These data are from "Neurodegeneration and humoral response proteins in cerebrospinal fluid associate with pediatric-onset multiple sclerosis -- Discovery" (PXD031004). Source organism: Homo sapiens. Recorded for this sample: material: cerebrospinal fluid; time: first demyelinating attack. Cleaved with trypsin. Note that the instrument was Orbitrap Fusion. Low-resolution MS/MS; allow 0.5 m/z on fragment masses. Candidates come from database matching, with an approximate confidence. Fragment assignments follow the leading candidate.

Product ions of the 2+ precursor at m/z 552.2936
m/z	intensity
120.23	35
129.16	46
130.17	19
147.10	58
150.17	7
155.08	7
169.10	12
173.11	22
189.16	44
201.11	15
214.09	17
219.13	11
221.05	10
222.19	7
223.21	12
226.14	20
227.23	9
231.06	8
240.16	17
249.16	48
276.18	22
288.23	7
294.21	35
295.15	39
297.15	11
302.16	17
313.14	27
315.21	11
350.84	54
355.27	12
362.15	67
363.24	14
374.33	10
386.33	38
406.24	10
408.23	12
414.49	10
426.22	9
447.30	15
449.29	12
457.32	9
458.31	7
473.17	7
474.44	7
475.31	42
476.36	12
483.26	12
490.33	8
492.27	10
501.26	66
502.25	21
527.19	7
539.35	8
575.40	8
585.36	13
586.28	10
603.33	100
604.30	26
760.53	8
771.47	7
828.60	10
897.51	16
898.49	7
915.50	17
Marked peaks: 603.33 (y5); 501.26 (b4); 147.10 (y1); 350.84 (b6^2 or y6-18^2); 129.16 (a1); 475.31 (y4); 386.33 (b3); 604.30 (y5 iso1); 276.18 (y2); 502.25 (b4 iso1); 302.16 (y5^2); 585.36 (y5-18); 483.26 (b4-18); 476.36 (y4 iso1); 315.21 (b5^2); 828.60 (b7); 474.44 (y8^2)
Assignment: RKTDQAQEK (99%)
Modified residues: none; Formula: C44H78N16O17; Mass error: -0.4 ppm; Explained intensity: 43%; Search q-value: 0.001; Protein match: Cardiac-enriched FHL2-interacting protein (CEFIP, Q711Q0); Observed mass: 1102.573 Da; Residues the ladder does not order: K2-T3, A6-Q7